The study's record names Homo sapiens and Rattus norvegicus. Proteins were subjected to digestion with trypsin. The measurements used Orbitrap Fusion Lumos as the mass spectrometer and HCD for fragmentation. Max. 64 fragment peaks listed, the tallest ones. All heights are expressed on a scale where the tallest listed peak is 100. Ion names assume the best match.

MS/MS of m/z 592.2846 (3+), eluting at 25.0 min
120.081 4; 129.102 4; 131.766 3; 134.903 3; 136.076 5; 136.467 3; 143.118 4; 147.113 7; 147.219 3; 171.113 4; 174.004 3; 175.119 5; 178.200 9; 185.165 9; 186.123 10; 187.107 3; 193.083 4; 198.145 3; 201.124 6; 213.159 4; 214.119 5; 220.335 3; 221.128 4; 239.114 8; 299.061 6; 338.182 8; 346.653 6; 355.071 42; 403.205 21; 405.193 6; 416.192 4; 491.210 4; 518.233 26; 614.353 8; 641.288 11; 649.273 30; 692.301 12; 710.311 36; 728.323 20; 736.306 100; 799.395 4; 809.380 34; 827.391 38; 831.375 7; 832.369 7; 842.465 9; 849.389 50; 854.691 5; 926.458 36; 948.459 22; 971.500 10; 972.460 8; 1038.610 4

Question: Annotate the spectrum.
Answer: 175.119 (y_1); 185.165 (VL-CO internal); 187.107 (VS internal); 201.124 (LS internal); 213.159 (VL internal); 239.114 (b_2); 338.182 (b_3); 403.205 (y_3); 405.193 (b_8-H2O++); 416.192 (y_7-H2O++); 518.233 (y_4); 641.288 (b_6); 649.273 (y_5); 710.311 (b_7-H2O); 728.323 (b_7); 736.306 (y_6); 799.395 (a_8); 809.380 (b_8-H2O); 827.391 (b_8); 831.375 (y_7-H2O); 832.369 (y_7-NH3); 849.389 (y_7); 926.458 (b_9); 948.459 (y_8)

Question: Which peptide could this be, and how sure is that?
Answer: THVSDTSVVLSMDNNR
Estimated confidence: 0.99
Next best: none close

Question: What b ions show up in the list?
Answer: b2, b3, b6, b7, b8 and b9.

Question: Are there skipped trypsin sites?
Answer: It has none.